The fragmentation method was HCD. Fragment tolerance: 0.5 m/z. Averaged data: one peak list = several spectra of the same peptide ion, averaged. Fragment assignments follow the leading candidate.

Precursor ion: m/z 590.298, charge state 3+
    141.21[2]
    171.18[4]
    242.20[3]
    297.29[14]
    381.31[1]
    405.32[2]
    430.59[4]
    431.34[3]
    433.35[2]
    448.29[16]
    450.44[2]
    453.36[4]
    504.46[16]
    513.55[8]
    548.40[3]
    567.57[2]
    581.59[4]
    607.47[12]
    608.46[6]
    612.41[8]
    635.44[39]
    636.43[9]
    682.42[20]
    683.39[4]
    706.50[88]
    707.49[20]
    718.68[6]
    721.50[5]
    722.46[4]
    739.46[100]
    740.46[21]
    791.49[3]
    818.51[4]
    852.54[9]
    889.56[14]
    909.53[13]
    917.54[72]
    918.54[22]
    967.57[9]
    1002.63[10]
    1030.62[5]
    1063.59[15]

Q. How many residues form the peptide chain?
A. Length: 17 residues.

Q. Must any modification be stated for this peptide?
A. Nope.

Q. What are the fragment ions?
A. a3 (405.32); b3 (433.35); y4 (448.29); b4 (504.46); a5 (607.47); b5 (635.44); b5 isotope (636.43); y6 (682.42); y6 isotope (683.39); b6 (706.50); b6 isotope (707.49); y7-H2O (721.50); y7 (739.46); y7 isotope (740.46); y8 (852.54); a9 (889.56); y9 (909.53); b9 (917.54); b9 isotope (918.54); a10 (1002.63); b10 (1030.62); y11 (1063.59)

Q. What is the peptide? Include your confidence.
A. RYLAMAPGGLGAYSDAR
ID confidence: 0.99